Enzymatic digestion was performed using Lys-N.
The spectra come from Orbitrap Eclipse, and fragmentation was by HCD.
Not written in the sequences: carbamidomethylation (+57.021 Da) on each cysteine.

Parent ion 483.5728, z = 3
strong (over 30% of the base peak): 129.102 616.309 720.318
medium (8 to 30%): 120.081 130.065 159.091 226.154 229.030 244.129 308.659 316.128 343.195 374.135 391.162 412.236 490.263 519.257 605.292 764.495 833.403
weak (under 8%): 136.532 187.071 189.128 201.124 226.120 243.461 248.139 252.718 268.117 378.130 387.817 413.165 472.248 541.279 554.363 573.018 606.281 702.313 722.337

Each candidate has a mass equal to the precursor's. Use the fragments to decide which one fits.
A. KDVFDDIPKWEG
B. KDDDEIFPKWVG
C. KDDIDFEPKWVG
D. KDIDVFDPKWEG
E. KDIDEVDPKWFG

Final answer: A, KDVFDDIPKWEG. b and y ions matched to peaks: 10 for A, 1 for B, 2 for C, 7 for D and 2 for E.

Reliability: very strong, 99%
Annotation: 391.162 is y3; 519.257 is y4; 616.309 is y5; 308.659 is y5++; 244.129 is b2; 343.195 is b3; 490.263 is b4; 605.292 is b5; 720.318 is b6; 833.403 is b7; 187.071 is y2-H2O; 226.120 is b2-H2O; 702.313 is b6-H2O; 226.154 is int PK; 316.128 is int WE; 378.130 is int FDD; 412.236 is int PKW; 541.279 is int PKWE; 120.081 is imm(F); 159.091 is imm(W)